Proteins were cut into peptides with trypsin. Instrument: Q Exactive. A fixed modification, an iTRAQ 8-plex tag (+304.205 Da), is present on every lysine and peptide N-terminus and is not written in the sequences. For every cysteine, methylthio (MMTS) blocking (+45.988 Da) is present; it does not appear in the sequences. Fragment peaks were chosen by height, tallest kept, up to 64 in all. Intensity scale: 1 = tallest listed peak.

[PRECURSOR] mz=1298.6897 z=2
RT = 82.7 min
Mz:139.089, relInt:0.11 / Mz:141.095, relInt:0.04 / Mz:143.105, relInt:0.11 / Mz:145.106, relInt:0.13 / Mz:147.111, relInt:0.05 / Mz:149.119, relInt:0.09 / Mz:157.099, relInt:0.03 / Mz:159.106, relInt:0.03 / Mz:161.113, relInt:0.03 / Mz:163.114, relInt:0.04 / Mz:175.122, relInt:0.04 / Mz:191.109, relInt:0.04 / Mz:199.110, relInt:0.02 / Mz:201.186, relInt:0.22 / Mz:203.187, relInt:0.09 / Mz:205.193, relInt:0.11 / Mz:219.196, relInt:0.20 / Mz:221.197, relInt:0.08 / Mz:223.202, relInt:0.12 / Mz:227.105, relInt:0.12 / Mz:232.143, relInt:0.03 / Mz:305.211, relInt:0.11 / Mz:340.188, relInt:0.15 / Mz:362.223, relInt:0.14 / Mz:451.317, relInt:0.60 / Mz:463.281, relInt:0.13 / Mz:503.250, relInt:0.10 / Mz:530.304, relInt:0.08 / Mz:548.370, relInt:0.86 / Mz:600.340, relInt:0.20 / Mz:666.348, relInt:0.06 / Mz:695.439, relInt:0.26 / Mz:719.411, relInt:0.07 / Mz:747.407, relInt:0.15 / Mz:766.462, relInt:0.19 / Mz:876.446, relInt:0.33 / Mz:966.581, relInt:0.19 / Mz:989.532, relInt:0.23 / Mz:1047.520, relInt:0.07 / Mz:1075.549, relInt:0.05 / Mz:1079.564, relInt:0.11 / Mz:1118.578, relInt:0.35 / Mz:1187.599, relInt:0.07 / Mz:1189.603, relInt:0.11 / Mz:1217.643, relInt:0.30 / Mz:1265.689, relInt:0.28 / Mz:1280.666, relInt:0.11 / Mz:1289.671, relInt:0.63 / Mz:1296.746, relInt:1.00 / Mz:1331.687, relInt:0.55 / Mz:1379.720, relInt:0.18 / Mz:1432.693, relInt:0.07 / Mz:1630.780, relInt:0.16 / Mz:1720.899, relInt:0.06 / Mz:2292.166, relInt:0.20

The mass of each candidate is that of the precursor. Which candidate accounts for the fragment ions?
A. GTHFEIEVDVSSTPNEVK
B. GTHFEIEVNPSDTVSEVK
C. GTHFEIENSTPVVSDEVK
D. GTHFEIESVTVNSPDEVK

Result: B, GTHFEIEVNPSDTVSEVK.

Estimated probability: 99%
Peak annotations: 451.32 y1, 766.46 y4, 966.58 y6, 1265.69 y9, 1379.72 y10, 463.28 b2, 600.34 b3, 747.41 b4, 876.45 b5, 989.53 b6, 1118.58 b7, 1217.64 b8, 1331.69 b9, 666.35 b9++, 1630.78 b12, 719.41 a4, 1289.67 prec-H2O++, 305.21 tag ion